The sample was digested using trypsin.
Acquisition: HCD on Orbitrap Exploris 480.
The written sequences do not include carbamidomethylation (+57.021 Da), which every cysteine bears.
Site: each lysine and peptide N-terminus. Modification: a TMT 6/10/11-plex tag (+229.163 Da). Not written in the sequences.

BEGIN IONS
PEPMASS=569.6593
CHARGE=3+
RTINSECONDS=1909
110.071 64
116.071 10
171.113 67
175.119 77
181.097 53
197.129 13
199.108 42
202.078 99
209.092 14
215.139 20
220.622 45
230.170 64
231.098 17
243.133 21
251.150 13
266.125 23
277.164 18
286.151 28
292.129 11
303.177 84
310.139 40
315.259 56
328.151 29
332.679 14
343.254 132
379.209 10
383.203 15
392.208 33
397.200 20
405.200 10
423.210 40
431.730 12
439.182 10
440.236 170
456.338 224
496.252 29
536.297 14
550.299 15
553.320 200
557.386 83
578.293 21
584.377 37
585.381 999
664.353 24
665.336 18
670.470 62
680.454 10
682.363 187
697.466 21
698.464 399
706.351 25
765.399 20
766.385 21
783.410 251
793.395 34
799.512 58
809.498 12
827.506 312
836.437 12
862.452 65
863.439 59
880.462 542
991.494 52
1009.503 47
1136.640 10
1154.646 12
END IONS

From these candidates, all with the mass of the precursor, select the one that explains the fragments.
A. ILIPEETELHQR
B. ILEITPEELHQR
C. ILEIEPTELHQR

Answer: C (ILEIEPTELHQR). Series b and y, matched ions: 12 for A, 14 for B and 17 for C.

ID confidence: 99%
Fragment matches:
| m/z | ion |
|---|---|
| 585.381 | b3 |
| 880.462 | y7 |
| 698.464 | b4 |
| 827.506 | b5 |
| 783.410 | y6 |
| 456.338 | b2 |
| 553.320 | y4 |
| 682.363 | y5 |
| 440.236 | y3 |
| 343.254 | b1 |
| 303.177 | y2 |
| 557.386 | a3 |
| 175.119 | y1 |
| 171.113 | int(PT-28) |
| 862.452 | y7-18 |
| 230.170 | tag ion |
| 110.071 | immonium H |
| 670.470 | a4 |
| 863.439 | y7-17 |
| 799.512 | a5 |
| 315.259 | a1 |
| 181.097 | int(PT-18) |
| 991.494 | y8-18 |
| 1009.503 | y8 |
| 220.622 | y3(2+) |
| 199.108 | int(PT) |
| 423.210 | y3-17 |
| 310.139 | int(EPT-18) |
| 392.208 | y6(2+) |
| 328.151 | int(EPT) |
| 496.252 | y8-18(2+) |
| 286.151 | y2-17 |
| 706.351 | int(PTELHQ) |
| 664.353 | y5-18 |
| 266.125 | int(HQ) |
| 243.133 | int(LE) |
| 766.385 | y6-17 |
| 578.293 | int(PTELH) |
| 215.139 | int(LE-28) |
| 765.399 | y6-18 |
| 665.336 | y5-17 |
| 277.164 | y4(2+) |
| 231.098 | int(TE) |
| 383.203 | y6-18(2+) |
| 536.297 | y4-17 |
| 332.679 | y5-18(2+) |
| 251.150 | int(LH) |
| 809.498 | b5-18 |
| 1154.646 | b8 |
| 431.730 | y7-18(2+) |
| 379.209 | int(LHQ) |
| 680.454 | b4-18 |
| 1136.640 | b8-18 |